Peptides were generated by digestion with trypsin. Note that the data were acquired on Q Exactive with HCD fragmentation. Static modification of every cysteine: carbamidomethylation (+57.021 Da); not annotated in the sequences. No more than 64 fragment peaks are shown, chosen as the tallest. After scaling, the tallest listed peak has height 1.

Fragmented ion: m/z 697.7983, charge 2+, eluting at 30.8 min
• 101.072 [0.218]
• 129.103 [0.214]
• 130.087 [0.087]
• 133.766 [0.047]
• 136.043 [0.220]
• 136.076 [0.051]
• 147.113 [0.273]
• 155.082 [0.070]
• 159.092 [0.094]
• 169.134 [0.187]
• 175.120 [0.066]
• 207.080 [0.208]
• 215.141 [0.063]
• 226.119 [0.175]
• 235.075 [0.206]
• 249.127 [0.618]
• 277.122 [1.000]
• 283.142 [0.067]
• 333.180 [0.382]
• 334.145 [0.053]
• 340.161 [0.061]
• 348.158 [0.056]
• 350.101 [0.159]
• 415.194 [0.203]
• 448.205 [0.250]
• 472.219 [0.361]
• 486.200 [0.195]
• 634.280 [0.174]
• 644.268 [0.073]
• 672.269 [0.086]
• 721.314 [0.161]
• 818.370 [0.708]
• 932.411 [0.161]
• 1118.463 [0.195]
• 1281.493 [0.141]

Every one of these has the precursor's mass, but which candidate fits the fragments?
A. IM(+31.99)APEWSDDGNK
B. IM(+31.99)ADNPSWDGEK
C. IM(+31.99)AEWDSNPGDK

(B)
The b and y ions that match come to 5 for A, 11 for B and 5 for C.

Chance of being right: 0.90
What each peak is: 129.10 -> y1-H2O, 130.09 -> y1-NH3, 147.11 -> y1, 159.09 -> Imm-W, 207.08 -> internal-M(+31.99)A-CO, 235.08 -> internal-M(+31.99)A, 249.13 -> a2, 277.12 -> b2, 333.18 -> y3, 348.16 -> b3, 350.10 -> internal-M(+31.99)AD, 448.21 -> y4, 486.20 -> internal-PSWD, 634.28 -> y5, 721.31 -> y6, 818.37 -> y7, 932.41 -> y8, 1118.46 -> y10, 1281.49 -> y11